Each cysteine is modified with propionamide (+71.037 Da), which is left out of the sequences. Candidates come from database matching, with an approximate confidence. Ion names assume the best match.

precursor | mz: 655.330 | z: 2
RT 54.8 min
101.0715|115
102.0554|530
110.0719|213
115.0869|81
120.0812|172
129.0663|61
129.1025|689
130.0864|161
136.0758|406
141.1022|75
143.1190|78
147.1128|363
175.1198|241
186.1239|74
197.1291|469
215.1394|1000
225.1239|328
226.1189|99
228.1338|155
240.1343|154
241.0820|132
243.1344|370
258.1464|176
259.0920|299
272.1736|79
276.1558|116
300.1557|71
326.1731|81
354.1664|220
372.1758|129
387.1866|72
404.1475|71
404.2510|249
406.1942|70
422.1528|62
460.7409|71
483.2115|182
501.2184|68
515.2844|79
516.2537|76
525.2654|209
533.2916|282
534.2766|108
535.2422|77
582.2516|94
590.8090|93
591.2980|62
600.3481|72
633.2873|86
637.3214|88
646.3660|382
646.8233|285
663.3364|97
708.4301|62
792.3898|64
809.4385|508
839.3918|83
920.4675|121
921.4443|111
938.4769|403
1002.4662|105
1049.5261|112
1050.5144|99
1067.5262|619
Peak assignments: 102.0554 -> a1, 129.1025 -> y1-18, 130.0864 -> y1-17, 136.0758 -> imm(Y), 147.1128 -> y1, 215.1394 -> a2, 225.1239 -> b2-18, 241.0820 -> int EE-18, 243.1344 -> b2, 258.1464 -> y2-18, 259.0920 -> int EE, 276.1558 -> y2, 354.1664 -> b3-18, 372.1758 -> b3, 387.1866 -> int EKE, 404.1475 -> int EEY-18, 404.2510 -> y3, 406.1942 -> int EYL, 422.1528 -> int EEY, 460.7409 -> y7-18^2+, 483.2115 -> b4-18, 501.2184 -> b4, 515.2844 -> y4-18, 525.2654 -> y8-18^2+, 533.2916 -> y4, 535.2422 -> int LEEY, 590.8090 -> y9^2+, 646.8233 -> p-17^2+, 809.4385 -> y6, 920.4675 -> y7-18, 938.4769 -> y7, 1049.5261 -> y8-18, 1067.5262 -> y8
Proposed sequence: ELEEYLEKEK
Reliability: very strong
Molecular formula: C58H92N12O22; Bond coverage: 8 of 9; Protein: Cleavage and polyadenylation specificity factor subunit 2 (CPSF2, Q9P2I0); Protein's organism: Homo sapiens; Stretches of unproven order: Y5-L6

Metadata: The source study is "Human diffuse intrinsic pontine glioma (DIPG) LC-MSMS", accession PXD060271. The sample derives from Homo sapiens. Proteins were digested with trypsin. Spectra were acquired by HCD fragmentation; the instrument was Q Exactive HF.